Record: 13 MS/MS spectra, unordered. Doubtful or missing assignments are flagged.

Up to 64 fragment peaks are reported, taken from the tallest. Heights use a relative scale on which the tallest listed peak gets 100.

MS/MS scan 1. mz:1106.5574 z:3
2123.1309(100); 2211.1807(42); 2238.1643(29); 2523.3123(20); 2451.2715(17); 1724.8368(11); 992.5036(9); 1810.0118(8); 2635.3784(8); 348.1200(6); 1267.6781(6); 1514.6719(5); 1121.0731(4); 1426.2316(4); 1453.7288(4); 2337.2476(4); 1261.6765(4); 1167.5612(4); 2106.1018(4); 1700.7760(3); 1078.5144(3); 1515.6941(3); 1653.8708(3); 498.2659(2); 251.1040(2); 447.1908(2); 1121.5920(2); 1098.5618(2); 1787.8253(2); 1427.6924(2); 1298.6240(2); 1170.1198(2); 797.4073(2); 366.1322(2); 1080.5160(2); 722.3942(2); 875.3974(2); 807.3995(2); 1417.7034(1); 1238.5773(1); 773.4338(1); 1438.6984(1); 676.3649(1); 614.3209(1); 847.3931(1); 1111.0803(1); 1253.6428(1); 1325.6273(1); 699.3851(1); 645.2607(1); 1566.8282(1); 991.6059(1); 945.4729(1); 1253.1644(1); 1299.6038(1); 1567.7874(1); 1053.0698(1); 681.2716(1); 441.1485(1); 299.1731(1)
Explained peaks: 498.2659 is y4, 722.3942 is y12²⁺, 1810.0118 is y16, 2123.1309 is y19 +PSE, 2238.1643 is y20 +D, 2337.2476 is y21 +V, 2451.2715 is y22 +N, 1261.6765 is y23²⁺ +A, 2635.3784 is y24 +L, 1426.2316 is y26²⁺ +SE, 366.1322 is b3 +DYS, 681.2716 is b6 +VSE, 1078.5144 is b10, 2106.1018 is y19-NH3, 1053.0698 is y19-H2O²⁺, 1111.0803 is y20-NH3²⁺, 1253.1644 is y23-NH3²⁺, 1417.7034 is y26-NH3²⁺, 348.1200 is b3-H2O, 447.1908 is b4-H2O, 847.3931 is b8-H2O, 251.1040 is a2, 299.1731 is internal-LAN
Call: DYSVSELANVDPSEGPVLSINAYLQRPPER at M+2
Probability correct: 0.90
Chemical formula: C145H227N39O50
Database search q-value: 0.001
Observed mass: 3316.650 Da (M+2 peak)

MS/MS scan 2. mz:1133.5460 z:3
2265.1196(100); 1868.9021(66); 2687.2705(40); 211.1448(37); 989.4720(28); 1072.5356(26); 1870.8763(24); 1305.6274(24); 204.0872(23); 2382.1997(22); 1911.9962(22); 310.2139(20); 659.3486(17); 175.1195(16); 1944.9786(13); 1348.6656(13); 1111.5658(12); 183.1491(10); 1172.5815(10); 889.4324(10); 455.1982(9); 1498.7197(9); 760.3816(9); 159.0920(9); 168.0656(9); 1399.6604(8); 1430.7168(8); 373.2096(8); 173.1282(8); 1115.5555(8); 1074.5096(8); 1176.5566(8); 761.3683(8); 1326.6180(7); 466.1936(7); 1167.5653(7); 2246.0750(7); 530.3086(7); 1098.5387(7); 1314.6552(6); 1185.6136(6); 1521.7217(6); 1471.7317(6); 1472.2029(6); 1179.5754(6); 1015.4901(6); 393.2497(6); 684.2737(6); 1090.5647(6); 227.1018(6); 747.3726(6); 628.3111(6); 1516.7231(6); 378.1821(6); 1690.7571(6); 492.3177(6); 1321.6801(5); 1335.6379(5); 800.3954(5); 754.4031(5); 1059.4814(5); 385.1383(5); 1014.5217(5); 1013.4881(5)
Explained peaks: 1326.6180 is y11, 1498.7197 is y13 +TA, 1013.4881 is y20²⁺
Call: DGGKVQSHERFMAGSLAGATAQTAIYPM[Oxidation]EVMK at M+1
Probability correct: 0.15
Alternative assignments: DGGKVQSHERFMAGSLAGATAQTAIYPMEVM[Oxidation]K at M+1 (0.15); IFSLPGHC[Carbamidomethyl]FIYPAHDYKGQTMSTVDEEKK (0.10); DGGKVQ[Deamidated]SHERFMAGSLAGATAQTAIYPM[Oxidation]EVMK (0.05)
Observed mass: 3397.616 Da (M+1 peak)

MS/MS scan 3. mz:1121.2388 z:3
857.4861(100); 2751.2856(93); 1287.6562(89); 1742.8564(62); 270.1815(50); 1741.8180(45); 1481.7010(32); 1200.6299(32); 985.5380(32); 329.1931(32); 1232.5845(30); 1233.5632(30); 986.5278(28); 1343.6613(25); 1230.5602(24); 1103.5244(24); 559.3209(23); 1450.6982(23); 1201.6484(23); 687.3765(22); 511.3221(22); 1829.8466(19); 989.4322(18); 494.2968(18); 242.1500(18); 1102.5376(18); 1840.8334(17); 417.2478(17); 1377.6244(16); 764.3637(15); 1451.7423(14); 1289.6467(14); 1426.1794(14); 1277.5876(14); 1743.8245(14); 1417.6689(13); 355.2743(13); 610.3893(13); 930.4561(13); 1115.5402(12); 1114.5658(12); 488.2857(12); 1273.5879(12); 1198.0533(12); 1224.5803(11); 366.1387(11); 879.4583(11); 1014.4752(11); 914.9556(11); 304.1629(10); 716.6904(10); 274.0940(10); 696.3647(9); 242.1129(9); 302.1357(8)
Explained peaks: 304.1629 is y2 +ER, 417.2478 is y3 +L, 488.2857 is y4 +A, 559.3209 is y5 +A, 687.3765 is y6 +Q, 857.4861 is y8 +GL, 985.5380 is y9 +Q, 1200.6299 is y11 +SQ, 1287.6562 is y12 +S, 1115.5402 is y20²⁺, 1232.5845 is y22²⁺ +PH, 2751.2856 is y25 +GTE, 270.1815 is b3 +VGL, 511.3221 is b5 +LQ, 610.3893 is b6 +V, 494.2968 is b5-NH3, 242.1500 is internal-LQ
Call: VGLLQVGTEPHLEFGFDAYSSQQGLQAALER at M+1
Probability correct: 0.90
Chemical formula: C150H230N40O48
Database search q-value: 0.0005
Observed mass: 3360.695 Da (M+1 peak)

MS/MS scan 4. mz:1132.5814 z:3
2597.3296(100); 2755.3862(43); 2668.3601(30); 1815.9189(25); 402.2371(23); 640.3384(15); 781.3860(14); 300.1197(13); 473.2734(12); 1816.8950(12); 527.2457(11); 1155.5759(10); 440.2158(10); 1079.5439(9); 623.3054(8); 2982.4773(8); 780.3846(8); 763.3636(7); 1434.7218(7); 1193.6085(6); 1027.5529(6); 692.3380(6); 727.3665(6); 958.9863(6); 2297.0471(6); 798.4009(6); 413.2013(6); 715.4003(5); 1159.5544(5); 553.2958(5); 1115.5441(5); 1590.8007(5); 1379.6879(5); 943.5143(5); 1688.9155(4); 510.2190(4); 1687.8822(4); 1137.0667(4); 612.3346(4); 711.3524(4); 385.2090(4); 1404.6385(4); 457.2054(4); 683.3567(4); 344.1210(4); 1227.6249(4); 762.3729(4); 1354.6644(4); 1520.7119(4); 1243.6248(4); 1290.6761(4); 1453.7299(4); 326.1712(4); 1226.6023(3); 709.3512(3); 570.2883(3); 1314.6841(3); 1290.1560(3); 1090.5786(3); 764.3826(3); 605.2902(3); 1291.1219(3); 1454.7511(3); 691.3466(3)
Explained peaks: 402.2371 is y4, 473.2734 is y5 +A, 715.4003 is y7 +IE, 943.5143 is y9 +ID, 1155.5759 is y11 +PD, 1226.6023 is y12 +A, 1354.6644 is y13 +Q, 1453.7299 is y14 +V, 1590.8007 is y15 +H, 1815.9189 is y18 +PGA, 958.9863 is y19²⁺ +T, 1079.5439 is y21²⁺ +IQ, 1137.0667 is y22²⁺ +D, 1193.6085 is y23²⁺ +L, 2597.3296 is y25 +PN, 2668.3601 is y26 +A, 2755.3862 is y27 +S, 1434.7218 is y28²⁺ +L, 2982.4773 is y29 +N, 300.1197 is b3 +SPD, 413.2013 is b4 +L, 527.2457 is b5 +N, 640.3384 is b6 +L, 727.3665 is b7 +S, 798.4009 is b8 +A, 385.2090 is y4-NH3, 1290.1560 is y25-H2O²⁺, 1290.6761 is y25-NH3²⁺, 510.2190 is b5-NH3, 623.3054 is b6-NH3, 709.3512 is b7-H2O, 780.3846 is b8-H2O, 781.3860 is b8-NH3, 612.3346 is a6, 326.1712 is internal-PDL, 440.2158 is internal-PDLN, 553.2958 is internal-PDLNL
Call: SPDLNLSAPNLDIQTPGAHVQAPDIDIEAPSAK at M+1
Probability correct: 0.99
Chemical formula: C147H236N40O52
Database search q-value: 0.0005
Observed mass: 3394.722 Da (M+1 peak)

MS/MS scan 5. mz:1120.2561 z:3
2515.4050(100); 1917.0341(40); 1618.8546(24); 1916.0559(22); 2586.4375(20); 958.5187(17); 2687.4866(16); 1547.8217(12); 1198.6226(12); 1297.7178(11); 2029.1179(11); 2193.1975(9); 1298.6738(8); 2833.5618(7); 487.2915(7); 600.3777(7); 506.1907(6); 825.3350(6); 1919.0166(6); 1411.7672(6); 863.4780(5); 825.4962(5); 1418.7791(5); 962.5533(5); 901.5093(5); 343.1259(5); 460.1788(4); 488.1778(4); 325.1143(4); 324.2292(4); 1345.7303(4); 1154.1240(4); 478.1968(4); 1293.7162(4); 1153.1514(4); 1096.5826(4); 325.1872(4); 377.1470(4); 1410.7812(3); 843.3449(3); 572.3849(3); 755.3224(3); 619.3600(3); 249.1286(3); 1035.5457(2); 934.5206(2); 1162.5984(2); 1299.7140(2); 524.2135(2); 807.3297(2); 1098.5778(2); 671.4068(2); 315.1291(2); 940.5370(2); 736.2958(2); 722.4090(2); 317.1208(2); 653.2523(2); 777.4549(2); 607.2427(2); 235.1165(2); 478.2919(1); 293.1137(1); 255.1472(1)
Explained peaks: 934.5206 is y8, 1035.5457 is y9 +T, 1198.6226 is y10 +Y, 1410.7812 is y12 +IV, 1547.8217 is y13 +H, 1618.8546 is y14 +A, 1916.0559 is y17 +PSI, 958.5187 is y17²⁺, 2029.1179 is y18 +L, 1096.5826 is y19²⁺ +Y, 1153.1514 is y20²⁺ +L, 2515.4050 is y22 +PL, 2586.4375 is y23 +A, 1293.7162 is y23²⁺, 2687.4866 is y24 +T, 843.3449 is b8, 343.1259 is b4-H2O, 506.1907 is b5-H2O, 653.2523 is b6-H2O, 825.3350 is b8-H2O, 324.2292 is internal-PLL, 487.2915 is internal-PLLY, 600.3777 is internal-PLLYL
Call: ESGSYFTAPLLYLPSIAHIVYTNVLGNVYR at M+1
Probability correct: 0.90
Chemical formula: C158H237N37O44
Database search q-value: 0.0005
Observed mass: 3357.746 Da (M+1 peak)

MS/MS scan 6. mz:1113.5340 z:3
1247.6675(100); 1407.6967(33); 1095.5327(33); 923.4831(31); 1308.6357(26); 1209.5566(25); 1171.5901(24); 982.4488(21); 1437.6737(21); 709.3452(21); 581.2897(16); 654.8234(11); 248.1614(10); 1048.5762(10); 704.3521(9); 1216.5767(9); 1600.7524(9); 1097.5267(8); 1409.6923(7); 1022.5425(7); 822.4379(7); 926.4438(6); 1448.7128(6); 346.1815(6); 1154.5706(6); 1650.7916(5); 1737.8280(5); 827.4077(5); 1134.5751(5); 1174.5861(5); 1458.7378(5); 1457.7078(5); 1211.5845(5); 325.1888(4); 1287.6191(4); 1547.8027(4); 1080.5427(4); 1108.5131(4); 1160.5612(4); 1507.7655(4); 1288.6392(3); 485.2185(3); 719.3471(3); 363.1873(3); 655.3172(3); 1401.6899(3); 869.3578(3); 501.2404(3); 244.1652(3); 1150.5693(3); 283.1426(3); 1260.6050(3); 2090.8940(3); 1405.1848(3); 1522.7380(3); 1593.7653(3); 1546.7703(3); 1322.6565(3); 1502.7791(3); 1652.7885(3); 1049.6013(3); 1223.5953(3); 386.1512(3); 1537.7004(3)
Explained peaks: 248.1614 is y2 +TK, 363.1873 is y3 +D, 581.2897 is y5 +FA, 709.3452 is y6 +Q, 822.4379 is y7 +L, 923.4831 is y8 +T, 1022.5425 is y9 +V, 1247.6675 is y11 +PQ, 1407.6967 is y12 +C[Carbamidomethyl], 704.3521 is y12²⁺, 1593.7653 is y14 +SV, 1650.7916 is y15 +G, 1737.8280 is y16 +S, 869.3578 is b7, 982.4488 is b8 +L, 1095.5327 is b9 +L, 1209.5566 is b10 +N, 1308.6357 is b11 +V, 654.8234 is b11²⁺, 1437.6737 is b12 +E, 719.3471 is b12²⁺, 1600.7524 is b13 +Y, 2090.8940 is b18, 1409.6923 is a12, 325.1888 is internal-PQV, 386.1512 is internal-C[Carbamidomethyl]PQ, 485.2185 is internal-VC[Carbamidomethyl]PQ
Call: DIHNTQC[Carbamidomethyl]LLNVEYSGSVC[Carbamidomethyl]PQVTLQFADTK at M+1
Probability correct: 0.99
Chemical formula: C143H225N39O49S2
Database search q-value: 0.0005
Observed mass: 3337.580 Da (M+1 peak)

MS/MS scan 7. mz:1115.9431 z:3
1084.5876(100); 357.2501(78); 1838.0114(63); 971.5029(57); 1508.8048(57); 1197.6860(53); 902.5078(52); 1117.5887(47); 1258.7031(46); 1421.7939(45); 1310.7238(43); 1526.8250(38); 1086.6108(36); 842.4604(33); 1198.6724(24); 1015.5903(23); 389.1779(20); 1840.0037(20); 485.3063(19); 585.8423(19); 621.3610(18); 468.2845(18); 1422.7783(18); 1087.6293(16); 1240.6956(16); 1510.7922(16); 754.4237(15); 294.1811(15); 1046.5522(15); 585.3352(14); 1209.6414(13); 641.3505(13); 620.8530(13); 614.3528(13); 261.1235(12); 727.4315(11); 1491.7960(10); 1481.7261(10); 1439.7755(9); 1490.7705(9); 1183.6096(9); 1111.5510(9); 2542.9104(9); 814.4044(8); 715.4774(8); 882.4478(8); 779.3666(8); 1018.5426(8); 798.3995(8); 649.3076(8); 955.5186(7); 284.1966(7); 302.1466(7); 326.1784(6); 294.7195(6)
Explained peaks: 357.2501 is y3 +PIK, 485.3063 is y4 +Q, 614.3528 is y5 +E, 727.4315 is y6 +I, 842.4604 is y7 +D, 971.5029 is y8 +E, 1084.5876 is y9 +I, 1197.6860 is y10 +I, 1439.7755 is y12 +EL, 1526.8250 is y13 +S, 1838.0114 is y16 +PTL, 902.5078 is b7, 1015.5903 is b8 +I, 1258.7031 is b11 +ATA, 1421.7939 is b12 +Y, 1508.8048 is b13 +S, 1018.5426 is b18²⁺, 468.2845 is y4-NH3, 1422.7783 is y12-NH3, 585.3352 is b10-H2O²⁺, 1240.6956 is b11-H2O, 620.8530 is b11-H2O²⁺, 1491.7960 is b13-NH3, 641.3505 is internal-PTLSEL, 585.8423 is b10-H2O²⁺ M+1
Call: K[Carbamidomethyl]TVQLFQIATAYSPTLSELIIEDIEQPIK
Probability correct: 0.60
Alternative assignments: [Carbamidomethyl]-KTVQLFQIATAYSPTLSELIIEDIEQPIK (0.05)
Observed mass: 3344.807 Da

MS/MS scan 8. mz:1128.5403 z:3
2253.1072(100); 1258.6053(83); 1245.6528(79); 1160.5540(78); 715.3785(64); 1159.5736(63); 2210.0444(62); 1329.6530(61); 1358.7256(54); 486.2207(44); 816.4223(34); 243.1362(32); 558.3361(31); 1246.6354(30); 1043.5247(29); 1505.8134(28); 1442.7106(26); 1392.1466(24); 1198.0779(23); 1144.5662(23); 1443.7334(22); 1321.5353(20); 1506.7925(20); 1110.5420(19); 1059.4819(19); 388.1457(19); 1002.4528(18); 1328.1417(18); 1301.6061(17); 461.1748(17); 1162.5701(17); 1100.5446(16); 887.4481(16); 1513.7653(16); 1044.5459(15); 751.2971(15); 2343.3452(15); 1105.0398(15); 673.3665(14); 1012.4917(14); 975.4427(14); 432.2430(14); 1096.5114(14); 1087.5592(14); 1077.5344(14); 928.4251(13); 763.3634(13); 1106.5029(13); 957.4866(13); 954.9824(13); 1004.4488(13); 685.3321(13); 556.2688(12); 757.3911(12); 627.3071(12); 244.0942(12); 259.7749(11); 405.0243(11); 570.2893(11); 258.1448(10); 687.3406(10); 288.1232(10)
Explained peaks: 558.3361 is y5, 673.3665 is y6 +D, 957.4866 is y8 +FH, 1258.6053 is y11 +VSD, 1329.6530 is y12 +A, 1442.7106 is y13 +L, 1513.7653 is y14 +A, 757.3911 is y14²⁺, 1105.0398 is y20²⁺, 243.1362 is b2 +LE, 486.2207 is b4 +DQ, 1059.4819 is b9, 887.4481 is y16-H2O²⁺, 1096.5114 is y20-NH3²⁺, 258.1448 is internal-AVS
Call: LEDQIEMEAISTQTDYALAVSDFHDLGNVR at M+3
Probability correct: 0.75
Alternative assignments: LEDQIEMEAISTQ[Deamidated]TDYALAVSDFHDLGNVR at M+2 (0.10)
Observed mass: 3382.599 Da (M+3 peak)

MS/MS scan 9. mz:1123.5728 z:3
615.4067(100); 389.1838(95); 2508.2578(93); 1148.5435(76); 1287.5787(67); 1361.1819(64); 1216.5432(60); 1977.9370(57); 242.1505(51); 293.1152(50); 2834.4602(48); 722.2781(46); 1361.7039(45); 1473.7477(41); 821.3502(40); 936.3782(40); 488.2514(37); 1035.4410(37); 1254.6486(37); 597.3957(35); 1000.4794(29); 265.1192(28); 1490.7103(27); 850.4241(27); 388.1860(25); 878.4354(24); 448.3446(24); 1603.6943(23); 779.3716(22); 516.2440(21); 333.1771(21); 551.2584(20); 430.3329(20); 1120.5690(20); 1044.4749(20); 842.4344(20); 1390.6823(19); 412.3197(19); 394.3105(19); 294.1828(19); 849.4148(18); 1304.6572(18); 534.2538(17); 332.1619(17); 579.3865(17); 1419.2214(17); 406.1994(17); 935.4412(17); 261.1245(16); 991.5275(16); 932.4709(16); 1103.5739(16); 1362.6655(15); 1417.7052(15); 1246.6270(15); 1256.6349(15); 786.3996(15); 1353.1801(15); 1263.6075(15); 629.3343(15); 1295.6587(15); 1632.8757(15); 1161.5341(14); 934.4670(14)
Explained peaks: 333.1771 is y3 +GEK, 722.2781 is y6 +C[Carbamidomethyl]ND, 821.3502 is y7 +V, 936.3782 is y8 +D, 1035.4410 is y9 +V, 1148.5435 is y10 +I, 934.4670 is y16²⁺, 2508.2578 is y23, 1254.6486 is y23²⁺, 1361.1819 is y25²⁺ +NV, 2834.4602 is y26 +I, 1417.7052 is y26²⁺, 293.1152 is b2 +EY, 406.1994 is b3 +I, 534.2538 is b4 +Q, 1295.6587 is y24-NH3²⁺, 388.1860 is b3-H2O, 516.2440 is b4-H2O, 629.3343 is b5-H2O, 842.4344 is b7-H2O, 265.1192 is a2, 242.1505 is internal-GAL
Call: EYIQINVGALQLSANHNILQIVDVC[Carbamidomethyl]NDGEK at M+1
Probability correct: 0.90
Chemical formula: C145H235N41O49S
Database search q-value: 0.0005
Observed mass: 3367.697 Da (M+1 peak)

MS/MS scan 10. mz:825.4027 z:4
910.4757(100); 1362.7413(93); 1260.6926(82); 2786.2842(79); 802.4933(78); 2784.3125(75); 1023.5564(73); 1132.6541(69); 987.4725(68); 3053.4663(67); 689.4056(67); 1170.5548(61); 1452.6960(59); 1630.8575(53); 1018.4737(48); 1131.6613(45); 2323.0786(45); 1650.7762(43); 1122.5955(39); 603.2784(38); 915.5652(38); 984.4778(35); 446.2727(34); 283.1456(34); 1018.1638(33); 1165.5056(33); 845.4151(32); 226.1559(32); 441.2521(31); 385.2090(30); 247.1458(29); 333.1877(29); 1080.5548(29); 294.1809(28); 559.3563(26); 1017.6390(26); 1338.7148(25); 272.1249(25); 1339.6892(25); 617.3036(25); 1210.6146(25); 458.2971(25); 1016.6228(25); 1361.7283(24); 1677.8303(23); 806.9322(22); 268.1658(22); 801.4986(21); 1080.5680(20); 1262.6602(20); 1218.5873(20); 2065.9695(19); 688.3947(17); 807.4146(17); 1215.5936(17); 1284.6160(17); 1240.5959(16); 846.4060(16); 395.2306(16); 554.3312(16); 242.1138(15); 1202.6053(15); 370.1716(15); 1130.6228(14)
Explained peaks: 294.1809 is y2 +FK, 441.2521 is y3 +F, 554.3312 is y4 +I, 1080.5680 is y9, 1240.5959 is y10 +C[Carbamidomethyl], 1452.6960 is y12 +PD, 1677.8303 is y14 +PK, 2065.9695 is y17 +VEC[Carbamidomethyl], 2323.0786 is y20 +DAA, 1218.5873 is y21²⁺ +L, 1018.1638 is y27³⁺, 247.1458 is b2 +VF, 845.4151 is b8-H2O, 1215.5936 is b12-H2O
Call: VFPGIPDHLDAAVEC[Carbamidomethyl]PKPDC[Carbamidomethyl]PNDTVIFFK
Probability correct: 0.90
Chemical formula: C150H224N36O44S2
Precursor mass error: -0.7 ppm
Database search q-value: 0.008
Observed mass: 3297.582 Da

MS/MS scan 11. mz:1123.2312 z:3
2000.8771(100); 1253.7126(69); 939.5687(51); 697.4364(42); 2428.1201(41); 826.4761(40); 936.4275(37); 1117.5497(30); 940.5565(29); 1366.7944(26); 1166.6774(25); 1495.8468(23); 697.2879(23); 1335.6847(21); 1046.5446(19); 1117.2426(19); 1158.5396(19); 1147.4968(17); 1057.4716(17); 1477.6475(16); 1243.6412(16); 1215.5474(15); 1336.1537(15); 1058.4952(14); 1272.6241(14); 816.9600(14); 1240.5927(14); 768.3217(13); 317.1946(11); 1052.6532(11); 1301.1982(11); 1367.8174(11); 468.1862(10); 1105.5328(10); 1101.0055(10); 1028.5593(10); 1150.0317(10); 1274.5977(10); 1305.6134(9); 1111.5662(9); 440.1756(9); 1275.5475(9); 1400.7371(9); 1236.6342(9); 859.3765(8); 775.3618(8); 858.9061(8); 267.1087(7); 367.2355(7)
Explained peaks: 317.1946 is y3 +AAR, 697.4364 is y7, 826.4761 is y8 +E, 939.5687 is y9 +I, 1052.6532 is y10 +L, 1166.6774 is y11 +N, 1253.7126 is y12 +S, 1366.7944 is y13 +I, 1495.8468 is y14 +E, 816.9600 is y15²⁺ +H, 1046.5446 is y20²⁺, 1243.6412 is y23²⁺ +HEQ, 1335.6847 is y25²⁺ +AL, 697.2879 is b6, 768.3217 is b7 +A, 1147.4968 is b10 +LHE, 1275.5475 is b11 +Q, 1477.6475 is b13 +MA, 936.4275 is b17²⁺, 2000.8771 is b18 +E, 1057.4716 is b19²⁺ +I, 1101.0055 is b20²⁺ +S, 2428.1201 is b22 +NL, 859.3765 is b16-NH3²⁺, 1117.2426 is precursor-NH3³⁺, 267.1087 is internal-HE
Call: DDISHEALHEQMAASVHEISNLIEPVAIAAR at M+1
Probability correct: 0.99
Chemical formula: C144H232N42O49S
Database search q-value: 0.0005
Observed mass: 3366.672 Da (M+1 peak)

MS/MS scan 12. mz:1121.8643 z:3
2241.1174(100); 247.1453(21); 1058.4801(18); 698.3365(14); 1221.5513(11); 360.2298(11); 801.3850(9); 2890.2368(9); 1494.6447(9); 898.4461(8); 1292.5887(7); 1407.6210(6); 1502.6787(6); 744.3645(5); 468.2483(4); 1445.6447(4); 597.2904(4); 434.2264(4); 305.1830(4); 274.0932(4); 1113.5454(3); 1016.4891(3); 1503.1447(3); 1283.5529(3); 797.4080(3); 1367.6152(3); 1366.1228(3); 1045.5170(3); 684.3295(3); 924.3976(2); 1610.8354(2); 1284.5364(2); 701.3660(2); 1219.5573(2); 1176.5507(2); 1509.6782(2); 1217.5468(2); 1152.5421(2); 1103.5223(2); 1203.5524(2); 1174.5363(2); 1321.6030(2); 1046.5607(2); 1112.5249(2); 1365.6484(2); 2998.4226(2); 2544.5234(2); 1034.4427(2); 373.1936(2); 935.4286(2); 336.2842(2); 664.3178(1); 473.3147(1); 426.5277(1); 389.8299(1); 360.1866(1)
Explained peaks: 305.1830 is y3 +GTK, 434.2264 is y4 +E, 597.2904 is y5 +Y, 698.3365 is y6 +T, 797.4080 is y7 +V, 1058.4801 is y9 +C[Carbamidomethyl]T, 1221.5513 is y10 +Y, 1292.5887 is y11 +A, 1407.6210 is y12 +D, 1494.6447 is y13 +S, 1445.6447 is y25²⁺, 247.1453 is b2 +VF, 360.2298 is b3 +I, 473.3147 is b4 +L
Call: VFILC[Carbamidomethyl]AQNVLTHDEDISDAYC[Carbamidomethyl]TVTYEGTK at M+1
Probability correct: 0.85
Alternative assignments: VFILC[Carbamidomethyl]AQN[Deamidated]VLTHDEDISDAYC[Carbamidomethyl]TVTYEGTK (0.10)
Chemical formula: C146H224N36O51S2
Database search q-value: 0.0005
Observed mass: 3362.571 Da (M+1 peak)

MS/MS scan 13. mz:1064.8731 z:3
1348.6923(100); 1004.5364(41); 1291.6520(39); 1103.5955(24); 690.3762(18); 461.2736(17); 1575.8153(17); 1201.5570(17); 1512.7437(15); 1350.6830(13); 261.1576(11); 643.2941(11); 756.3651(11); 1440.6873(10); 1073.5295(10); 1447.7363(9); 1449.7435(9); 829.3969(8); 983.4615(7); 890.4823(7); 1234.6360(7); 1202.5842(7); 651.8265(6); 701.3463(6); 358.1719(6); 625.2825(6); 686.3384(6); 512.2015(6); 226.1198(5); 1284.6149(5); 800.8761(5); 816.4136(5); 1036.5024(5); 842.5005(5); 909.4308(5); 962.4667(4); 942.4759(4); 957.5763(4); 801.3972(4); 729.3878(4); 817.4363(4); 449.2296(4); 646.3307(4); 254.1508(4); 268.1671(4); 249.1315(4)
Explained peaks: 261.1576 is y2 +NK, 461.2736 is y4 +SI, 690.3762 is y6 +TQ, 890.4823 is y8 +SI, 1004.5364 is y9 +N, 1103.5955 is y10 +V, 643.2941 is b6, 1201.5570 is b12, 512.2015 is b5-H2O, 625.2825 is b6-H2O, 983.4615 is b10-H2O, 1440.6873 is b15-H2O
Call: EAVDDLGSTLAEVASAAGAVGGM[Oxidation]VNSITQSINK at M+1
Probability correct: 0.90
Chemical formula: C132H223N37O52S
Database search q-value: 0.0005
Observed mass: 3191.597 Da (M+1 peak)

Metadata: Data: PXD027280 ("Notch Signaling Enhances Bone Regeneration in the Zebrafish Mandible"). Sample source (organism): Danio rerio. The digest was prepared with trypsin. MS used: Q Exactive HF. Fragment m/z values are singly charged equivalents where a charge could be assigned, and as recorded otherwise.